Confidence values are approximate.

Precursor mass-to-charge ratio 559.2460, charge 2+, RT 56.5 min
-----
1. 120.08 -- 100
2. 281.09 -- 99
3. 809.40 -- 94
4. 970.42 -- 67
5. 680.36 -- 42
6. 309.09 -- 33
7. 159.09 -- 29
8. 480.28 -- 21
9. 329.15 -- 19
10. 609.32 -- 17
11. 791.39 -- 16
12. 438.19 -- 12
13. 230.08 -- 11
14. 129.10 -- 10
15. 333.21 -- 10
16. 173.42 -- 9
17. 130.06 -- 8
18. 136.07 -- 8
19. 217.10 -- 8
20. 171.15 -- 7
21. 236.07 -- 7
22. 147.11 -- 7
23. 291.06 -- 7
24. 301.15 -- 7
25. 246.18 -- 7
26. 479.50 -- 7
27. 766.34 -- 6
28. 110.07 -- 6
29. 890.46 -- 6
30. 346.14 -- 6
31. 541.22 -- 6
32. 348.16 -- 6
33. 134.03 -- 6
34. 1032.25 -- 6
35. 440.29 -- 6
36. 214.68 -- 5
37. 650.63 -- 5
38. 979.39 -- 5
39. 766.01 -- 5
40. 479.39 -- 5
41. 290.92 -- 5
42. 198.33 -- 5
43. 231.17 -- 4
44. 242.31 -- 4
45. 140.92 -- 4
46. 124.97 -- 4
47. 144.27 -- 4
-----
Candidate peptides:
  FC(cm)EAEFSVK, probability 99%
Modified residues: carboxymethylation on C2
Calculated monoisotopic mass: 1116.4798 Da
Mass error: -2.1 ppm
Share of listed intensity explained: 69%
From protein: Extracellular matrix protein 1 (ECM1, Q16610)
Residues: 244-252
Neutral mass: 1116.477 Da
Order not fixed by the main ion series: none
Assigned peaks:
120.08	F immonium
129.10	y1-H2O
147.11	y1
246.18	y2
281.09	a2
291.06	internal C(cm)E
309.09	b2
333.21	y3
480.28	y4
609.32	y5
680.36	y6
791.39	y7-H2O
809.40	y7
970.42	y8

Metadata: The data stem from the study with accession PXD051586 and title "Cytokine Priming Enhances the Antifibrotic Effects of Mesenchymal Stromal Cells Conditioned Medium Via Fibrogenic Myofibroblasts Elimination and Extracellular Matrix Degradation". Taxon: Homo sapiens. Experimental condition: strain: adipose-derived mesenchymal stromal cells; material: conditioned medium; treatment: none (resting); extract: proteins retained on 3 kDa filter. Protease for the digest: trypsin. Spectra from Orbitrap Fusion.